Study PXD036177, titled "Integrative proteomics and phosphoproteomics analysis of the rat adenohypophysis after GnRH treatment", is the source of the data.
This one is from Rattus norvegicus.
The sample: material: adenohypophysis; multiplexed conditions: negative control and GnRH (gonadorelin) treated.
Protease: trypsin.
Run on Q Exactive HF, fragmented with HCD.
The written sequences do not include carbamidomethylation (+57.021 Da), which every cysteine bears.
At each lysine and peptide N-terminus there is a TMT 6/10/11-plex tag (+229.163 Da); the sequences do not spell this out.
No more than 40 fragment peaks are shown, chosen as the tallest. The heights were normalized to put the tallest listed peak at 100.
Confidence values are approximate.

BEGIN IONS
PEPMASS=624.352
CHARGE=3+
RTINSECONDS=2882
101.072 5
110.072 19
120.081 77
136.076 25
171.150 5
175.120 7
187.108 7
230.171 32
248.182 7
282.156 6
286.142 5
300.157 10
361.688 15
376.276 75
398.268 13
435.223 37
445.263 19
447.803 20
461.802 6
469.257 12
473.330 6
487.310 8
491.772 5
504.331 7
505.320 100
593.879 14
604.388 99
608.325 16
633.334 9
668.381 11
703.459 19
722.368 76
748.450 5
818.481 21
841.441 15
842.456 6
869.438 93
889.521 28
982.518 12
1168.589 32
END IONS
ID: SQYNFIADVVEK
Chance of being right: 99%
Measured neutral mass: 1870.034 Da; Order taken from the database: S1-Q2
Identified fragments: 376.276 y1; 505.320 y2; 604.388 y3; 703.459 y4; 818.481 y5; 889.521 y6; 445.263 b2; 608.325 b3; 722.368 b4; 869.438 b5; 982.518 b6; 1168.589 b8; 487.310 y2-H2O; 841.441 a5; 286.142 internal ADV; 300.157 internal IAD; 101.072 immonium Q; 120.081 immonium F; 136.076 immonium Y; 230.171 intact tag